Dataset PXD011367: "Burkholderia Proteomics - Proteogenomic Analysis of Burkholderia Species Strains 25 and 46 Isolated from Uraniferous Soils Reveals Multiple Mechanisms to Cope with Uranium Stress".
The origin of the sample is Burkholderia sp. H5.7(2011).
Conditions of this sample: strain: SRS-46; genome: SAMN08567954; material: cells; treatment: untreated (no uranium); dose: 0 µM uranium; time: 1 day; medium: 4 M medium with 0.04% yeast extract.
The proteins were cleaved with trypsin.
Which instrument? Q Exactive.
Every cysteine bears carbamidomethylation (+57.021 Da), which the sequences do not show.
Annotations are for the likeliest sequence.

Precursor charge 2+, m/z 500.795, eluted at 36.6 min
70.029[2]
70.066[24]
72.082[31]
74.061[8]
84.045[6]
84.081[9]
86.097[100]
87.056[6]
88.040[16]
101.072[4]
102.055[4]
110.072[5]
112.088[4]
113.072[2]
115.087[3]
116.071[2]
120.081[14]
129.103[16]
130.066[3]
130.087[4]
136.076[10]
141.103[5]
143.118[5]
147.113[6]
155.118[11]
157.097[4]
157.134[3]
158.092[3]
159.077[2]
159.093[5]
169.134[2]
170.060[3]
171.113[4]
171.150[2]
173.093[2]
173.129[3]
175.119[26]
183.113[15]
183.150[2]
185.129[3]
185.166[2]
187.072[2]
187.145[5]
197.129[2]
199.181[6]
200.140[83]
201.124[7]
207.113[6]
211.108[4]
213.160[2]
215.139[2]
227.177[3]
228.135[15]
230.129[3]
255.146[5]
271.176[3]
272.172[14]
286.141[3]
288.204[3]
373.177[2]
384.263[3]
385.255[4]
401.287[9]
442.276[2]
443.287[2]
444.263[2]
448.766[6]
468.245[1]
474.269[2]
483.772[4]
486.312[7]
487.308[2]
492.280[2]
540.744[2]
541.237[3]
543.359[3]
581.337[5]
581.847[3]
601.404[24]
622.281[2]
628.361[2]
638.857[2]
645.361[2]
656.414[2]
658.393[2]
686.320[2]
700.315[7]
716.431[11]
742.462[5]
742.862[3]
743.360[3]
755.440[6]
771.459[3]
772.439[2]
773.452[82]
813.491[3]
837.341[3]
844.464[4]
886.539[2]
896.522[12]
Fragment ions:
m/z 72.082: imm. V
m/z 74.061: imm. T
m/z 86.097: imm. L/I
m/z 87.056: a1
m/z 88.040: imm. D
m/z 112.088: imm. R-NH3
m/z 143.118: internal-LG-CO
m/z 158.092: y1-NH3
m/z 171.113: internal-LG
m/z 173.129: internal-TV-CO
m/z 175.119: y1
m/z 183.113: internal-TV-H2O
m/z 185.166: internal-VL-CO
m/z 199.181: internal-LL-CO
m/z 200.140: a2
m/z 201.124: internal-TV
m/z 211.108: b2-NH3
m/z 213.160: internal-VL
m/z 227.177: internal-LL
m/z 228.135: b2
m/z 271.176: y2-NH3
m/z 286.141: internal-LGD
m/z 288.204: y2
m/z 384.263: y3-NH3
m/z 401.287: y3
m/z 492.280: precursor-NH3++
m/z 601.404: y5
m/z 716.431: y6
m/z 755.440: y7-H2O
m/z 773.452: y7
m/z 886.539: y8
Call: NLGDTVLLR [high, 99%]
Modified residues: none
Molecular formula: C43H77N13O14
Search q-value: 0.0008
Order not fixed by the main ion series: T5-V6